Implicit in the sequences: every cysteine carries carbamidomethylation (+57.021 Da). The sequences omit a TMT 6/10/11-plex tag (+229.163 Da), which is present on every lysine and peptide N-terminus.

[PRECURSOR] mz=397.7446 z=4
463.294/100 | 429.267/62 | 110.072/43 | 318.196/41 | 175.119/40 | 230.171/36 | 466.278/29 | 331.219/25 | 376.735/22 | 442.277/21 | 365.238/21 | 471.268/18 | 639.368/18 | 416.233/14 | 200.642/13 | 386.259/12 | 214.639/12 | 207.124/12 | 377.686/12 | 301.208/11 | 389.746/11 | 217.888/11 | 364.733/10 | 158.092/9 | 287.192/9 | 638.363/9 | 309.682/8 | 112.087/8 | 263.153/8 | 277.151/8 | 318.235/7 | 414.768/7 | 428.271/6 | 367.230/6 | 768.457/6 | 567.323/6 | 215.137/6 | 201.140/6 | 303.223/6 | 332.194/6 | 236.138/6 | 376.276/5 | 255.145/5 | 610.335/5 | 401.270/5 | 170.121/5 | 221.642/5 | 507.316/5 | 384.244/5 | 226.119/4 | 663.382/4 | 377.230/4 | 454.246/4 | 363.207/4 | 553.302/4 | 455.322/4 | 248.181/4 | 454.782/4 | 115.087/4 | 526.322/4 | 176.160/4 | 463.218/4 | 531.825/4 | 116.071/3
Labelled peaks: 110.072 imm(H) | 112.087 imm(R-17) | 158.092 y1-17 | 175.119 y1 | 230.171 tag ion | 236.138 y4^2 | 301.208 b1 | 332.194 b4^2 | 401.270 a2 | 414.768 y5^2 | 429.267 b2 | 454.246 y4-17 | 454.782 y6-17^2 | 463.294 y6^2 | 471.268 y4 | 526.322 b3 | 531.825 y7^2 | 663.382 b4
Top candidate: AQPHPKPQAR
Certainty: almost certain, 99%
Runners-up: nothing close
Mass error: +5.2 ppm; Explained intensity: 45%; Bonds covered: 7 of 9; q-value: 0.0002; From protein: Zinc finger protein 512 (Zfp512, A0A8I6A0X6); Precursor neutral mass: 1586.949 Da; Order not fixed by the main ion series: P7-A9

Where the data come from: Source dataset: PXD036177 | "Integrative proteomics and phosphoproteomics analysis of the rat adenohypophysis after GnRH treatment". Sample: Rattus norvegicus. Recorded for this sample: material: adenohypophysis; multiplexed conditions: negative control and GnRH (gonadorelin) treated. Digestion enzyme: trypsin. The fragmentation method was HCD, and the measurements were made on Q Exactive HF.